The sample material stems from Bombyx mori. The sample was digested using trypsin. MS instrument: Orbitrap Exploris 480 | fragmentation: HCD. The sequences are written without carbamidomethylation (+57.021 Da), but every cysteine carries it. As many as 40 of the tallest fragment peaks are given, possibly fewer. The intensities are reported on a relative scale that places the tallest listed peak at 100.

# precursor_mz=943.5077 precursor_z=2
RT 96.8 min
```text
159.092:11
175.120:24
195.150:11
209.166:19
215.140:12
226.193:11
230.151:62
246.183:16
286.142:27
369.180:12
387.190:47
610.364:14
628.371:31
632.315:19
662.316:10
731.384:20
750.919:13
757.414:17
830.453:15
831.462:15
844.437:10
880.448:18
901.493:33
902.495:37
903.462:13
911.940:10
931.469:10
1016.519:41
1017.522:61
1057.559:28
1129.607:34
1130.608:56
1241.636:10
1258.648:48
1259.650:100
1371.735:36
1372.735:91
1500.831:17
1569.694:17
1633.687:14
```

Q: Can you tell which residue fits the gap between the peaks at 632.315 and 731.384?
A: The distance between the peaks is 99.069, which fits the residue mass of valine (V), 99.068.

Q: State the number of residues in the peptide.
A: Residues: 18.

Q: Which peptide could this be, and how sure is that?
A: GDITKLEIDAVVNAANSR
Match probability: 99%

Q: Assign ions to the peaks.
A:
175.120 → y1
632.315 → y6
731.384 → y7
830.453 → y8
901.493 → y9
1016.519 → y10
1129.607 → y11
1258.648 → y12
1371.735 → y13
286.142 → b3
387.190 → b4
628.371 → b6
757.414 → b7
369.180 → b4-H2O
610.364 → b6-H2O
831.462 → y8 M+1
902.495 → y9 M+1

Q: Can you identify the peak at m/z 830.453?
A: m/z 830.453: y8, the last 8 residues (VVNAANSR), charge 1+.